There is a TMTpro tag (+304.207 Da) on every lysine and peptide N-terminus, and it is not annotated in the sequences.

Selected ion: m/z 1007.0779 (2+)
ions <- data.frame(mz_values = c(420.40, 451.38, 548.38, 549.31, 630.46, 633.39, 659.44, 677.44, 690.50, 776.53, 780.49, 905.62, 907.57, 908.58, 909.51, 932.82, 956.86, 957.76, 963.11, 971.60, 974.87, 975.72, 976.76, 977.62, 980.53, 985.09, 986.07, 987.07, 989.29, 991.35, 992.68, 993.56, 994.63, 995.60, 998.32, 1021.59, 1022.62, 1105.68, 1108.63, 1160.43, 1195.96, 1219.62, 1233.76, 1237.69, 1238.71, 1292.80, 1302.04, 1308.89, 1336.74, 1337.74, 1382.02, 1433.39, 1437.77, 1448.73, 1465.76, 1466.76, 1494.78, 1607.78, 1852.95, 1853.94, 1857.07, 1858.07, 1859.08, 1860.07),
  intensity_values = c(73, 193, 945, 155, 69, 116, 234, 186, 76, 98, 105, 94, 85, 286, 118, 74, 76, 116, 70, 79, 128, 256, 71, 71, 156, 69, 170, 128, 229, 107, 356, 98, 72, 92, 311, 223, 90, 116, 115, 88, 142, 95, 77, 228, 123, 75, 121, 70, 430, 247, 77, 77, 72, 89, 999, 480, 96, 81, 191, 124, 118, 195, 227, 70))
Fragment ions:
| m/z | ion |
|---|---|
| 451.38 | y1 |
| 548.38 | y2 |
| 549.31 | y2 iso1 |
| 633.39 | b3 |
| 659.44 | y3-H2O |
| 677.44 | y3 |
| 776.53 | y4 |
| 780.49 | b4 |
| 905.62 | y5 |
| 908.58 | b5 |
| 909.51 | b5 iso1 |
| 992.68 | y6 |
| 993.56 | y6 iso1 |
| 998.32 | p-H2O 2+ |
| 1021.59 | b6 |
| 1022.62 | b6 iso1 |
| 1105.68 | y7 |
| 1108.63 | b7 |
| 1219.62 | b8-H2O |
| 1233.76 | y8 |
| 1237.69 | b8 |
| 1238.71 | b8 iso1 |
| 1308.89 | a9 |
| 1336.74 | b9 |
| 1337.74 | b9 iso1 |
| 1437.77 | a10 |
| 1448.73 | b10-NH3 |
| 1465.76 | b10 |
| 1466.76 | b10 iso1 |
| 1494.78 | y10 |
| 1607.78 | y11 |
Peptide: TLNFQISEVEPK, 99%
Elemental formula: C79[13C]14H151N17[15N]4O27
Calculated monoisotopic mass: 2012.1439 Da
Precursor error: -1.3 ppm
Intensity explained: 65%
Bonds covered: 11 of 11
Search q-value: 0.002

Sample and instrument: The sample originates from Homo sapiens. Experimental condition: strain: HEK293T; material: cultured cells; extract: AHA-labelled newly synthesized proteins, streptavidin enrichment. Cleaved with trypsin. The mass spectrometer used was Orbitrap Fusion Lumos, with CID as the fragmentation method. Expect fragment mass errors of up to 0.5 m/z.